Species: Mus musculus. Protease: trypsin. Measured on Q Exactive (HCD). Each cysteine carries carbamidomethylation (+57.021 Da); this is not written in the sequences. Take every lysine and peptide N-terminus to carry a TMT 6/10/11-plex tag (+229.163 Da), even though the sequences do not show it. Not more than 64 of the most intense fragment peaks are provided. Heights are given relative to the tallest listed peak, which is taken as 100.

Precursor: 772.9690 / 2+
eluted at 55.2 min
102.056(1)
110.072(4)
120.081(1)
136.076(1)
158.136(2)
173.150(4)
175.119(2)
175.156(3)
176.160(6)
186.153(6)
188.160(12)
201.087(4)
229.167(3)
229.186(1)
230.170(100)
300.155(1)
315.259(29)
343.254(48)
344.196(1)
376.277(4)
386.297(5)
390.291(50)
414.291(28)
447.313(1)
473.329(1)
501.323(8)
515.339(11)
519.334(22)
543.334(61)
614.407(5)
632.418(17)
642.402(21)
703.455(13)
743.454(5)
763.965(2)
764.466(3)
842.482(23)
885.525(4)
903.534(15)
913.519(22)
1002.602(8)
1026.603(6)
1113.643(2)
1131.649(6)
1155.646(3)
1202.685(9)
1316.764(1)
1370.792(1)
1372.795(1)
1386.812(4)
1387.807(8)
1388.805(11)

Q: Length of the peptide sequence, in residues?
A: Peptide length = 10 residues.

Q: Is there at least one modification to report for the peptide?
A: Yes - methylation on E9.

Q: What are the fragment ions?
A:
m/z 102.056: immonium E
m/z 201.087: internal AE
m/z 230.170: whole tag
m/z 300.155: internal AEV
m/z 315.259: a1
m/z 343.254: b1
m/z 376.277: y1
m/z 386.297: a2
m/z 414.291: b2
m/z 501.323: y2-18
m/z 515.339: a3
m/z 519.334: y2
m/z 543.334: b3
m/z 614.407: y3-18
m/z 632.418: y3
m/z 642.402: b4
m/z 703.455: y4
m/z 763.965: prec-18(2+)
m/z 764.466: prec-18(2+) iso1
m/z 842.482: b6
m/z 885.525: y6-18
m/z 903.534: y6
m/z 913.519: b7
m/z 1002.602: y7
m/z 1026.603: b8
m/z 1113.643: y8-18
m/z 1131.649: y8
m/z 1202.685: y9

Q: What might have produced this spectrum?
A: LAEVEAALE[+14.0157]K (probable)

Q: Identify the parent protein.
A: Plectin (Plec, Q9QXS1), residues 1507 to 1516.

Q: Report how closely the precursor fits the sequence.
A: +0.5 ppm, based on a calculated m/z of 772.9686.